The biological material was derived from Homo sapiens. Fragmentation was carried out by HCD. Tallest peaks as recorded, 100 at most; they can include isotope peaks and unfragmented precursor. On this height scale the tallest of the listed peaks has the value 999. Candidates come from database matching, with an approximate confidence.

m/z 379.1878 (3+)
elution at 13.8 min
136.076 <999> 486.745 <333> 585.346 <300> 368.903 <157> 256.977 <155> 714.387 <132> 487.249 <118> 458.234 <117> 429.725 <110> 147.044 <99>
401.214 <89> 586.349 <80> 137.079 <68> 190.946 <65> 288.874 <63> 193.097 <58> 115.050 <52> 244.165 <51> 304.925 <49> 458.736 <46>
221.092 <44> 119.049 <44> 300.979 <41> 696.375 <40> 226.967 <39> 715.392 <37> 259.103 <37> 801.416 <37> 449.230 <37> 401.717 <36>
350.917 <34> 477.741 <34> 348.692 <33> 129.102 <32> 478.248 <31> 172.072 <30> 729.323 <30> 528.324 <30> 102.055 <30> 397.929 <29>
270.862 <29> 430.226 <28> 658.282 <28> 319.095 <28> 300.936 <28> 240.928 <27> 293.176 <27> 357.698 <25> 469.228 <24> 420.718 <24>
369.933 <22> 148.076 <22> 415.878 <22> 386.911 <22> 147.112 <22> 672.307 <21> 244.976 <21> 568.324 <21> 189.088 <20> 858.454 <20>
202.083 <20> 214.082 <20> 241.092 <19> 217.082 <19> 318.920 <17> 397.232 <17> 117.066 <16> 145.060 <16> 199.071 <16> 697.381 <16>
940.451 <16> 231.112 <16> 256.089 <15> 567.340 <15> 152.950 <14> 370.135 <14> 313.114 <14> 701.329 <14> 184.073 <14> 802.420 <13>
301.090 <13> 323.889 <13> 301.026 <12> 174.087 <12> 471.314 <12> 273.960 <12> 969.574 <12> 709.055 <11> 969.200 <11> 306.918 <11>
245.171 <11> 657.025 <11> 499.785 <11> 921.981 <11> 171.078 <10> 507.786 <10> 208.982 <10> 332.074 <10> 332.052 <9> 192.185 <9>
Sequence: YGGGSEGGRAPK
How sure: very strong
Molecular formula: C47H74N16O17; Bonds covered: 9 of 11
Marked peaks:
immonium E 102.055
internal GG 115.050
internal GS-CO 117.066
y1-H2O 129.102
immonium Y 136.076
immonium Y iso1 137.079
internal GS 145.060
y1 147.112
internal GGG 172.072
internal GGS-H2O 184.073
internal SE-CO 189.088
a2 193.097
internal SE-H2O 199.071
internal GGS 202.083
internal SE 217.082
b2 221.092
y2 244.165
y2 iso1 245.171
internal GGGS 259.103
y6²⁺ 293.176
y7-H2O²⁺ 348.692
y7²⁺ 357.698
y8²⁺ 401.214
y8²⁺ iso1 401.717
y9-H2O²⁺ 420.718
y9²⁺ 429.725
y9²⁺ iso1 430.226
y10-H2O²⁺ 449.230
y10²⁺ 458.234
y10²⁺ iso1 458.736
y11-H2O²⁺ 477.741
y11²⁺ 486.745
y11²⁺ iso1 487.249
y5 528.324
y6-NH3 568.324
y6 585.346
y6 iso1 586.349
y7-H2O 696.375
y7-H2O iso1 697.381
y7 714.387
y7 iso1 715.392
y8 801.416
y8 iso1 802.420